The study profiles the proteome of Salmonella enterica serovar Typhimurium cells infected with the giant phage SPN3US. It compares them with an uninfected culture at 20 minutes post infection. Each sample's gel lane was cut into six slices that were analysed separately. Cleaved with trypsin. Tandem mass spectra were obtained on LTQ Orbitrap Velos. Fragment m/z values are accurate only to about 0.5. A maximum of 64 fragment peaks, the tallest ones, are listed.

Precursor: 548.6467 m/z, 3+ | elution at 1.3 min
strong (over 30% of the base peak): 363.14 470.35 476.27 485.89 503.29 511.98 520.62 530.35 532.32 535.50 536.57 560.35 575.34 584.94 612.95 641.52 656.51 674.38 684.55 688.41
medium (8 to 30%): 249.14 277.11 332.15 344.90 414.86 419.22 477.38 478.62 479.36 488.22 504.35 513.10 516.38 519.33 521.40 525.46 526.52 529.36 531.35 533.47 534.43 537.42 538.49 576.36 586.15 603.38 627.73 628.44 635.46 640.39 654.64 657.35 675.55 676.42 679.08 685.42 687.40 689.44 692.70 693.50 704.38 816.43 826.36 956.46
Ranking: {"IYLGLNPGGALVLSEK": "99%"}
Modified residues: none
Explained intensity: 45%
Precursor neutral mass: 1642.918 Da
Assigned peaks: 249.14 is a(2), 277.11 is b(2), 344.90 is y(6)^2, 363.14 is y(3), 414.86 is b(8)^2, 419.22 is a(4), 476.27 is y(4), 477.38 is y(4) iso1, 485.89 is y(10)^2, 535.50 is b(11)^2, 560.35 is b(5), 575.34 is y(5), 576.36 is y(5) iso1, 584.94 is b(12)^2, 641.52 is b(13)^2, 674.38 is b(6), 684.55 is y(14)^2, 688.41 is y(6), 689.44 is y(6) iso1, 816.43 is y(8), 956.46 is b(10)